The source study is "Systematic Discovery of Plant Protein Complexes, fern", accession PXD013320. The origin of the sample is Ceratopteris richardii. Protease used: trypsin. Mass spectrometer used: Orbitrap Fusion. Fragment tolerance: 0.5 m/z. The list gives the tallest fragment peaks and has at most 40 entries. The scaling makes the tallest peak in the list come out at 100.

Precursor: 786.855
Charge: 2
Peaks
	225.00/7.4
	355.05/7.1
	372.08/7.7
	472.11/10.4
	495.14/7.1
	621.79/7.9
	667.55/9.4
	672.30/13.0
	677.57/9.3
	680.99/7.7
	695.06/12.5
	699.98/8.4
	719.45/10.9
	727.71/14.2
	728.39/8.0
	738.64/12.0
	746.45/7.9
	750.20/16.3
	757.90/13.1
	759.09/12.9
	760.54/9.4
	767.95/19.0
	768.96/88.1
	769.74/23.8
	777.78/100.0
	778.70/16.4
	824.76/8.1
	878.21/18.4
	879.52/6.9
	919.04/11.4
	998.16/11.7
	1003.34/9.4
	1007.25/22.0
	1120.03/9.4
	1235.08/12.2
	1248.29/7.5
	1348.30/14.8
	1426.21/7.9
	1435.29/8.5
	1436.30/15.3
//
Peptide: HSIDLEEESEQEK (99%)
Modifications: none; Calculated monoisotopic mass: 1571.6951 Da; Intensity explained: 35%; Cleavages seen: 7 of 12; Neutral mass: 1571.695 Da; Order not shown by the fragments: E7-E12
Peak annotations:
225.00 → b2
495.14 → y8-H2O^2
695.06 → b6
777.78 → precursor-H2O^2
878.21 → y7
1007.25 → y8
1120.03 → y9
1235.08 → y10
1348.30 → y11
1426.21 → b12
1435.29 → y12